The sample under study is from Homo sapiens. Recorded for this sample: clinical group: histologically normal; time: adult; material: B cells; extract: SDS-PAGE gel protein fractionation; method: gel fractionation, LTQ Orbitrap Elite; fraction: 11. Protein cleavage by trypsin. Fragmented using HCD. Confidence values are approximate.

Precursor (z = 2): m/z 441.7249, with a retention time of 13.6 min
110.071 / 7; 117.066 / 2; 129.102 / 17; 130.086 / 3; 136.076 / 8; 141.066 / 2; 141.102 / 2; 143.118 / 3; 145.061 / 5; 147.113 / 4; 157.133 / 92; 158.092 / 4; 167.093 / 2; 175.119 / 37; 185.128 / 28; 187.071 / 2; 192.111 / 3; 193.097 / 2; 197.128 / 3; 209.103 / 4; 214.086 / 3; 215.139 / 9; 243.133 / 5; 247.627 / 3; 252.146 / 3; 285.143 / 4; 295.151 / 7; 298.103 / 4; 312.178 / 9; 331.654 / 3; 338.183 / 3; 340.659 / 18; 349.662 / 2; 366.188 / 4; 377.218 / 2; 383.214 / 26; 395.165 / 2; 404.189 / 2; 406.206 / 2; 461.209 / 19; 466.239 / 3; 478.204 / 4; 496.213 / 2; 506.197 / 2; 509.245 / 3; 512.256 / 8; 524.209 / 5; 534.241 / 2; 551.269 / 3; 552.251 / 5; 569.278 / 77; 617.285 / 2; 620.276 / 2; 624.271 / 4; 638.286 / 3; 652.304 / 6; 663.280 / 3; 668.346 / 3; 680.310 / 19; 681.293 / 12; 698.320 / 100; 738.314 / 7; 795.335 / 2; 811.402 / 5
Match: ALEGEAHR
Confidence in the match: almost certain, 99%
Other contenders: -
Mods: none
Calculated mass: 881.4355 Da
Matched intensity: 77%
Precursor neutral mass: 881.435 Da
Annotated peaks:
  698.32 y6
  157.13 a2
  569.28 y5
  175.12 y1
  185.13 b2
  383.21 y3
  680.31 y6-H2O
  340.66 y6-H2O^2
  681.29 y6-NH3
  215.14 int. LE-CO
  312.18 y2
  512.26 y4
  295.15 y2-NH3
  110.07 immonium H
  811.40 y7
  552.25 y5-NH3
  243.13 int. LE
  158.09 y1-NH3
  366.19 y3-NH3
  209.10 int. AH
  285.14 y5^2
  247.63 y4-H2O^2
  551.27 y5-H2O
  395.17 int. GEAH
  349.66 y6^2
  406.21 y7^2
  187.07 int. EG